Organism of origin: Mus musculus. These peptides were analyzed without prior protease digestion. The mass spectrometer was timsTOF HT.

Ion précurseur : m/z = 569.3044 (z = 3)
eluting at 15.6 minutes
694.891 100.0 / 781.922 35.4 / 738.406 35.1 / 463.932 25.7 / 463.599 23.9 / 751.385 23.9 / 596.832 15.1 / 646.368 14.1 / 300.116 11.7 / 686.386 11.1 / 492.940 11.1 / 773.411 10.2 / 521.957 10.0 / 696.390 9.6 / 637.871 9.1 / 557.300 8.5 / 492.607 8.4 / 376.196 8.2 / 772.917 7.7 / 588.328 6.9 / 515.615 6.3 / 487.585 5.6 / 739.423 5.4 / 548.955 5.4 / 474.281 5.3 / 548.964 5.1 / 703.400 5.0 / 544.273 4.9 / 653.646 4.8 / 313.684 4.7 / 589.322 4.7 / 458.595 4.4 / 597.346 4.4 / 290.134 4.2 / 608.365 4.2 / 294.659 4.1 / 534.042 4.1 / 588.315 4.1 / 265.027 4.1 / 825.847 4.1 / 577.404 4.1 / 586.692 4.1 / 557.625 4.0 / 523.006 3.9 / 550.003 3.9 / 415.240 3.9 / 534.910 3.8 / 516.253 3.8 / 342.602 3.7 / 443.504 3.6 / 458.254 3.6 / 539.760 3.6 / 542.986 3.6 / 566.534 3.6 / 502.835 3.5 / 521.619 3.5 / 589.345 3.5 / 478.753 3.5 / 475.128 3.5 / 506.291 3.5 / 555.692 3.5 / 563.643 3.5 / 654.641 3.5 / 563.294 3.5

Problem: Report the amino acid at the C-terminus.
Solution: Asparagine, written N.

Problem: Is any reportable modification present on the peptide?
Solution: Yes. Modification entry: acetylation on the N-terminus.

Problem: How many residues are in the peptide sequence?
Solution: Number of residues: 15.

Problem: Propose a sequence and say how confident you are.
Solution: (ac)-TSSPVSRVVYNGKRN
Est. probability: 99%

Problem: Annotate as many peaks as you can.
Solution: 290.134 = a3, 300.116 = b3-H2O, 376.196 = y6++, 463.599 = y12+++, 463.932 = y12+++ iso1, 474.281 = y4, 492.607 = y13+++, 492.940 = y13+++ iso1, 521.619 = y14+++, 563.294 = precursor-H2O+++, 588.315 = y5, 596.832 = y10++, 646.368 = y11++, 686.386 = y12-NH3++, 694.891 = y12++, 738.406 = y13++, 751.385 = y6, 772.917 = y14-H2O++, 773.411 = y14-NH3++, 781.922 = y14++